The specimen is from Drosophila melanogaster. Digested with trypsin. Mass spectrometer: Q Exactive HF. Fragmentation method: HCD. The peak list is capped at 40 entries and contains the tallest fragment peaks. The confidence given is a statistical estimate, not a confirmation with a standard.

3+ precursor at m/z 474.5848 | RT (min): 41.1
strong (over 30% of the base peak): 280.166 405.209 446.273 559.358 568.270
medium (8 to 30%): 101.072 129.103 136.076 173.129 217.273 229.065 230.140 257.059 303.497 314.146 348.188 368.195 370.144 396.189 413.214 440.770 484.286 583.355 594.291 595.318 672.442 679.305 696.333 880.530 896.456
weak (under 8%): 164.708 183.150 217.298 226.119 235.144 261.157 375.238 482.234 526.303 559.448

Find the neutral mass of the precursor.
By the relation M = (m/z − 1.00728) × 3, M is 1420.733 Da.

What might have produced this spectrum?
* AGANVISLQYGSNK (confident)

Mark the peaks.
y5 568.270 | y4 405.209 | y6-17 679.305 | b5 413.214 | Y immonium 136.076 | a2 101.072 | y8 896.456 | y1-18 129.103 | b4 314.146 | y6 696.333 | b5-17 396.189 | y3 348.188 | b7-18 595.318 | y2 261.157 | b6 526.303

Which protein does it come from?
Transgelin (Chd64, Q9VZI1), residues 160 to 173.